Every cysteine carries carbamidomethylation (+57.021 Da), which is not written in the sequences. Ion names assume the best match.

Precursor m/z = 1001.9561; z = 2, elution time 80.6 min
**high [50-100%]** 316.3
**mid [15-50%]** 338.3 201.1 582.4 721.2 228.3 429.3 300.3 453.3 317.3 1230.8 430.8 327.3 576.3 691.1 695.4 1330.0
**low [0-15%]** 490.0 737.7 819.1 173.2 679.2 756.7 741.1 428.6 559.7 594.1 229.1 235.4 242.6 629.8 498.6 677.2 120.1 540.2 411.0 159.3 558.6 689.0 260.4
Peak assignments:
338.3	y2
453.3	y3
582.4	y4
695.4	y5
201.1	b2
316.3	b3
429.3	b4
576.3	b5
173.2	a2
120.1	immonium F
Sequences that fit:
- SLDLFNCEITN(deam)LEDYR | 65%
- SLDLFN(deam)CEITNLEDYR | 30%
Observed mass: 2001.898 Da

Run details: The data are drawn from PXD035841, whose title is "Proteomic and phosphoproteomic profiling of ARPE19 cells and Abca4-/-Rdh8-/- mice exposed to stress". Species in the dataset: Homo sapiens and Mus musculus. Cleaved with trypsin. Spectra were acquired by HCD fragmentation; the instrument was Orbitrap Fusion Lumos. Fragment m/z values are accurate only to about 0.5.